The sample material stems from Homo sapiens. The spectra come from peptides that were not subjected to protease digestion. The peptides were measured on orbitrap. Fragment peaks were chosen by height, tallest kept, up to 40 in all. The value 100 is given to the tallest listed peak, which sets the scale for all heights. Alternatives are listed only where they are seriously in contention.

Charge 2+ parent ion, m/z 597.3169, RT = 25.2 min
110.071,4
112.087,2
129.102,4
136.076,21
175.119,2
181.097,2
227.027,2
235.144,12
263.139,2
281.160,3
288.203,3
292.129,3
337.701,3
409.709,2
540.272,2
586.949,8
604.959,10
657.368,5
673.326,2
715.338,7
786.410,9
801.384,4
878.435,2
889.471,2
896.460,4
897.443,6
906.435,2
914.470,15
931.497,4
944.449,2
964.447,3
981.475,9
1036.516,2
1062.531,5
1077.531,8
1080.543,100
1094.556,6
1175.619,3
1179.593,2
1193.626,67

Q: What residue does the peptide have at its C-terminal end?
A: L/I = leucine or isoleucine.

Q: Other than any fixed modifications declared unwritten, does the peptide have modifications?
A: None.

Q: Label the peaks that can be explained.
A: y2 (288.203) | y5(2+) (337.701) | y7 (931.497) | y8 (1094.556) | b2 (263.139) | b7 (906.435) | b8 (1062.531) | y5-17 (657.368) | y6-17 (786.410) | y7-17 (914.470) | y8-17 (1077.531) | a2 (235.144) | a7 (878.435) | p (1193.626) | immonium R-17 (112.087) | immonium Y (136.076)

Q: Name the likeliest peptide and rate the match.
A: {"VYQETRERL": 0.99}

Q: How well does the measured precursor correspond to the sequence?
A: Against the calculated m/z of 597.3173, the error is -0.7 ppm.

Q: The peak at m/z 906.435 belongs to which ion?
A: m/z 906.435 is due to b7, that is, the first 7 residues (VYQETRE), charge 1+.

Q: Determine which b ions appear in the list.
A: b2, b7 and b8.